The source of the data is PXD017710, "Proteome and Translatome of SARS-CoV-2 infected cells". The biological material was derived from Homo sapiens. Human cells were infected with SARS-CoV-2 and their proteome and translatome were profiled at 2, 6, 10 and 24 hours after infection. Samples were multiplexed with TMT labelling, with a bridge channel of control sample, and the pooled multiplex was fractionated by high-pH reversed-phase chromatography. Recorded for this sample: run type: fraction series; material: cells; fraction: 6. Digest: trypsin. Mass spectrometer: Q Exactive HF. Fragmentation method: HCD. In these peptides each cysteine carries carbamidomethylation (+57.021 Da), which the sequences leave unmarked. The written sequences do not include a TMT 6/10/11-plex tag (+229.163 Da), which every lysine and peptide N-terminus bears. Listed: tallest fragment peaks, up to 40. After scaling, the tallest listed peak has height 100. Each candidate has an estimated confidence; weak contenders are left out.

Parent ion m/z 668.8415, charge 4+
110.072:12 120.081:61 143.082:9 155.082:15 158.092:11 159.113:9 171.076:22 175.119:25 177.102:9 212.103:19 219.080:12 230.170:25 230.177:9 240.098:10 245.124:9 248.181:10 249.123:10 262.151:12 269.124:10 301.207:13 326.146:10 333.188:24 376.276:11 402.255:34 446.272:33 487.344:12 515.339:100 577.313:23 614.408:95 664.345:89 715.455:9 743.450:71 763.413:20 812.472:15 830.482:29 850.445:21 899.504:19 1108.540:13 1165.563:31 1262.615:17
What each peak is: 175.119 [y1] | 262.151 [y2] | 333.188 [y3] | 446.272 [y4] | 577.313 [y5] | 664.345 [y6] | 763.413 [y7] | 850.445 [y8] | 1108.540 [y12] | 1165.563 [y13] | 1262.615 [y14] | 301.207 [b1] | 402.255 [b2] | 515.339 [b3] | 614.408 [b4] | 743.450 [b5] | 830.482 [b6] | 158.092 [y1-NH3] | 245.124 [y2-NH3] | 812.472 [b6-H2O] | 899.504 [b7-H2O] | 487.344 [a3] | 715.455 [a5] | 155.082 [int. PG] | 212.103 [int. PGG] | 219.080 [int. SM] | 249.123 [int. FT] | 269.124 [int. PGGG] | 326.146 [int. PGGGG] | 120.081 [immonium F] | 230.170 [whole tag]
Peptide: ATLVESSTSGFTPGGGGSSVSMIASR 99%
Modified residues: only the fixed ones | Chemical formula: C109[13C]4H187N30[15N]O41S | Calculated mass: 2671.3326 Da | Intensity explained: 90% | Protein: Nuclear autoantigenic sperm protein (NASP, P49321) | Protein positions: 672-697 | Organism: Homo sapiens